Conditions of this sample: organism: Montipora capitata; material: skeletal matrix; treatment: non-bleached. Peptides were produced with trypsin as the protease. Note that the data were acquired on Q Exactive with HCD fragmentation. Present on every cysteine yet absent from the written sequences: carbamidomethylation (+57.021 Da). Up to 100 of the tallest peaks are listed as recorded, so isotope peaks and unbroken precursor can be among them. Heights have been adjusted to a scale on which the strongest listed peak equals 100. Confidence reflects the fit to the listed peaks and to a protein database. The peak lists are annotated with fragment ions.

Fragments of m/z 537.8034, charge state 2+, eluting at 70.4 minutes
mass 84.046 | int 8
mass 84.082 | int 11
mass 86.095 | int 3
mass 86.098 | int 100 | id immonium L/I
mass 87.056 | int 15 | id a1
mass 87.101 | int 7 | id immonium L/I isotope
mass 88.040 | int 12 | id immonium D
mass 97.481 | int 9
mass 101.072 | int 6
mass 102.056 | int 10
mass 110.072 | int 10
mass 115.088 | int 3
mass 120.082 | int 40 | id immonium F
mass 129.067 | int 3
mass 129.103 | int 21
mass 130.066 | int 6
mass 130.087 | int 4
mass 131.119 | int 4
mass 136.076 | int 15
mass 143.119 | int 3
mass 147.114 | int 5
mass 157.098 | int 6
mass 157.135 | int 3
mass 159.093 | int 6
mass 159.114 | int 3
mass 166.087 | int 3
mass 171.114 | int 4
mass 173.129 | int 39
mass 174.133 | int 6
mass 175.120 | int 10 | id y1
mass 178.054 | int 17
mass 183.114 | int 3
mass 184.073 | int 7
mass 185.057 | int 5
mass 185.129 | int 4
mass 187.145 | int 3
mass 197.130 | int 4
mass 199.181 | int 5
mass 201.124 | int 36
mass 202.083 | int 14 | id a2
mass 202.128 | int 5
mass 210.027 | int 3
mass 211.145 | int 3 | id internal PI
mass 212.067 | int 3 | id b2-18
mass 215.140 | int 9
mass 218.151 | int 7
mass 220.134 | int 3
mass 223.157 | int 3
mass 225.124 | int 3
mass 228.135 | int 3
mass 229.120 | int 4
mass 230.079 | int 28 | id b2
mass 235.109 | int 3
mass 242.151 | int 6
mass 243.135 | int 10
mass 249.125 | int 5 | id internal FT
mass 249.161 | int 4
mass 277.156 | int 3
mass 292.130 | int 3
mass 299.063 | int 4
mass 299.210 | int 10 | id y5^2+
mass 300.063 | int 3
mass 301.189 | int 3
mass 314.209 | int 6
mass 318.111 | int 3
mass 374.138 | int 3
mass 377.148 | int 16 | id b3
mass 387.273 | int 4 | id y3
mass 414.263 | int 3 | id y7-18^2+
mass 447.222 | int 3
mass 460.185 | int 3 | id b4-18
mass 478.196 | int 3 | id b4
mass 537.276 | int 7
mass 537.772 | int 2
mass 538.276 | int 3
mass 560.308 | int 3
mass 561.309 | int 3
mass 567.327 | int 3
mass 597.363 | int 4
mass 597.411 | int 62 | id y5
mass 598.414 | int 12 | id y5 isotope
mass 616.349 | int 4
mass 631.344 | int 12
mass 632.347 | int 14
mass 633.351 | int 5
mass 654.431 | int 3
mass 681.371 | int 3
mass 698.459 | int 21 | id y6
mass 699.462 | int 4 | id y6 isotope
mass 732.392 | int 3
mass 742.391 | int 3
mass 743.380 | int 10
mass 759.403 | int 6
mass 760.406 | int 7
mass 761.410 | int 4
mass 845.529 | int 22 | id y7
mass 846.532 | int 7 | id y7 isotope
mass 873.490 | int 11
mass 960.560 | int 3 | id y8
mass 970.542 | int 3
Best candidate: NDFTPILVR (99%)
Modifications: none
Formula: C49H79N13O14
Calculated mass: 1073.5869 Da
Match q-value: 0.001
Precursor neutral mass: 1073.592 Da